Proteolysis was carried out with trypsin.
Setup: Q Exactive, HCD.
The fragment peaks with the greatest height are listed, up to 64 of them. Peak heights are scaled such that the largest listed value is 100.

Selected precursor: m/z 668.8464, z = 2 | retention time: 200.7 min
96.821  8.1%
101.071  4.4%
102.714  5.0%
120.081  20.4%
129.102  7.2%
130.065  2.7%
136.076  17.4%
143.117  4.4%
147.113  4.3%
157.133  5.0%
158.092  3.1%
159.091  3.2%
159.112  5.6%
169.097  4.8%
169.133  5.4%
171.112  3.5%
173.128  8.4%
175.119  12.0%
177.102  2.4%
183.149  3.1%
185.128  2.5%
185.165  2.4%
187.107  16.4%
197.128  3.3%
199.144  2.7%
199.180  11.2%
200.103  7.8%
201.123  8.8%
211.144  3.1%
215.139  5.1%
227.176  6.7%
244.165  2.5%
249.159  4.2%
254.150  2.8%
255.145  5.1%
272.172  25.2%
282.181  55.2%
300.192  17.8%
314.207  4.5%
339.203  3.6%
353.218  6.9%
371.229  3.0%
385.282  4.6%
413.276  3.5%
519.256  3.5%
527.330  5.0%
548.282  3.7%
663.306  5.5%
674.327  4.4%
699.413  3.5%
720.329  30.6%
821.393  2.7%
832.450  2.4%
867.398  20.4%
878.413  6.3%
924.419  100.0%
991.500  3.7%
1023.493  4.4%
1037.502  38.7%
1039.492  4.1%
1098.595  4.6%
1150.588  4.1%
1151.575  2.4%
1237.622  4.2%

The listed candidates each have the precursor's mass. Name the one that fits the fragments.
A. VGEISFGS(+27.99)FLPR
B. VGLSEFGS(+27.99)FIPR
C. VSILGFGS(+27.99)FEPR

C (VSILGFGS(+27.99)FEPR).

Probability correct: 0.90
Annotation:
y1: 175.12
y2: 272.17
y4: 548.28
y5: 663.31
y6: 720.33
y7: 867.40
y8: 924.42
y9: 1037.50
y9^2: 519.26
y10: 1150.59
y11: 1237.62
b2: 187.11
b3: 300.19
b4: 413.28
y1-NH3: 158.09
y2-NH3: 255.15
b2-H2O: 169.10
b3-H2O: 282.18
a2: 159.11
a4: 385.28
internal-LG-CO: 143.12
internal-LG: 171.11
internal-SI-CO: 173.13
internal-IL-CO: 199.18
internal-SI: 201.12
internal-IL: 227.18
internal-SIL: 314.21
internal-SILG: 371.23
F immonium: 120.08